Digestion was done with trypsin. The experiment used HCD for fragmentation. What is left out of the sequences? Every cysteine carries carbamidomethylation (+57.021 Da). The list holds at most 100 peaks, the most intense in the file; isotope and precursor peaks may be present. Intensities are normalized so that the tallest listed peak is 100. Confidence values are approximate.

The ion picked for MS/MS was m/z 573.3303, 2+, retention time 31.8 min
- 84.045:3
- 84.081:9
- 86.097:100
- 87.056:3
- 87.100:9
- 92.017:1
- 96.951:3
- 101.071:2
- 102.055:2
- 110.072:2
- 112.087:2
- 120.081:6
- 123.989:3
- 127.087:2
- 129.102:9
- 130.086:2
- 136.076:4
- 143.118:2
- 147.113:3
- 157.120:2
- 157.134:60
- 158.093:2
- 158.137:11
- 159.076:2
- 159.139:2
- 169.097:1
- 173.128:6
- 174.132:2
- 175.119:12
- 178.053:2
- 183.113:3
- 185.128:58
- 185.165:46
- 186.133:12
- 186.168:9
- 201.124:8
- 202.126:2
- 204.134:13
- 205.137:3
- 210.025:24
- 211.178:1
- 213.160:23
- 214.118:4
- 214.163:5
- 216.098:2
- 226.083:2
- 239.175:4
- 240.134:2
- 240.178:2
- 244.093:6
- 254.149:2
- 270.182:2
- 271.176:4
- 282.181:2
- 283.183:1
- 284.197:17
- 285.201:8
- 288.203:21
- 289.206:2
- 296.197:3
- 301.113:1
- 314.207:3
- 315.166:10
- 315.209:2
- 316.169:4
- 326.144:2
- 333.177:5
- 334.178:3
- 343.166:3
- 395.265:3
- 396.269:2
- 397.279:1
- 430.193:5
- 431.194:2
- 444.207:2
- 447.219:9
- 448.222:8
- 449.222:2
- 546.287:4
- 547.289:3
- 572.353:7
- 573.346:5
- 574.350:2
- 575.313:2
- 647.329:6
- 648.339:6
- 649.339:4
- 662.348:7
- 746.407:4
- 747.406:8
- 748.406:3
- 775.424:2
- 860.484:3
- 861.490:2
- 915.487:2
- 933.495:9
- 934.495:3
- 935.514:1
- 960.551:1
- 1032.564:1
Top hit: LVGTLSATDLR
Confidence: favoured
Not ruled out: LVGTISATDLR, outside chance
Observed mass: 1144.646 Da
Matched peaks, assuming the first: 175.119: y1, 288.203: y2, 575.313: y5, 662.348: y6, 775.424: y7, 933.495: y9, 1032.564: y10, 213.160: b2, 270.182: b3, 158.093: y1-17, 271.176: y2-17, 915.487: y9-18, 185.165: a2, 86.097: imm. L/I, 112.087: imm. R-17, 87.100: imm. L/I M+1, 186.168: a2 M+1, 214.163: b2 M+1, 289.206: y2 M+1, 934.495: y9 M+1
Likely also present: AIVIVTVNEGK/2 at m/z 571.84, with 147.113: y1, 185.128: b2, 204.134: y2, 284.197: b3, 333.177: y3, 397.279: b4, 447.219: y4, 546.287: y5, 746.407: y7